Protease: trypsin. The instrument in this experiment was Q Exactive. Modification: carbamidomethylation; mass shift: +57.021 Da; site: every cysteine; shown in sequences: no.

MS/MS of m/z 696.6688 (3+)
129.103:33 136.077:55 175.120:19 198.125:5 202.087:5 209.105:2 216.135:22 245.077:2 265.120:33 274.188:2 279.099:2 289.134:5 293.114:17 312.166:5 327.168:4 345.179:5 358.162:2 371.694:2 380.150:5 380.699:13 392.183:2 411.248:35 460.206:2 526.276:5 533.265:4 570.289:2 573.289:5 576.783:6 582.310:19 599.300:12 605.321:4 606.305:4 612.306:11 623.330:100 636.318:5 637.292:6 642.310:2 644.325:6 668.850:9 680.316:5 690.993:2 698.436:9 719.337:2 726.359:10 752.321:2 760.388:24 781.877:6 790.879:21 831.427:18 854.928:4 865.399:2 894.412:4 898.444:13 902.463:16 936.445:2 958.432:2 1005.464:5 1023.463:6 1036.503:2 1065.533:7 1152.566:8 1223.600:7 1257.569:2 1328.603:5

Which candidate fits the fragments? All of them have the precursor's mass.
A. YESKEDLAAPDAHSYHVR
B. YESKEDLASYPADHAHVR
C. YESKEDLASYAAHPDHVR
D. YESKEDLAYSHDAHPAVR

The answer is C.

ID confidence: 99%
Ions assigned:
m/z 623.330: y5
m/z 136.077: Imm-Y
m/z 411.248: y3
m/z 265.120: a2
m/z 760.388: y6
m/z 216.135: int SK
m/z 790.879: y14(2+)
m/z 175.120: y1
m/z 831.427: y7
m/z 293.114: b2
m/z 902.463: y8
m/z 898.444: y16(2+)
m/z 380.699: y6(2+)
m/z 599.300: y16(3+)
m/z 612.306: y11(2+)
m/z 726.359: y13(2+)
m/z 668.850: y12(2+)
m/z 1152.566: y10
m/z 1065.533: y9
m/z 1223.600: y11
m/z 1023.463: b9
m/z 576.783: y10(2+)
m/z 781.877: y14-H2O(2+)
m/z 637.292: b5
m/z 1328.603: b12
m/z 1005.464: b9-H2O
m/z 345.179: int ESK
m/z 312.166: y5(2+)
m/z 526.276: y4
m/z 198.125: int SK-H2O
m/z 380.150: b3
m/z 854.928: y15(2+)
m/z 606.305: y5-NH3
m/z 605.321: y5-H2O
m/z 327.168: int ESK-H2O
m/z 533.265: y9(2+)
m/z 570.289: y15(3+)
m/z 460.206: b8-NH3(2+)
m/z 865.399: b7
m/z 752.321: b6
m/z 274.188: y2
m/z 936.445: b8
m/z 209.105: int AH
m/z 358.162: int EDL
m/z 642.310: y17(3+)
m/z 245.077: int ED
m/z 1257.569: b11
m/z 690.993: precursor-NH3(3+)
m/z 371.694: y6-H2O(2+)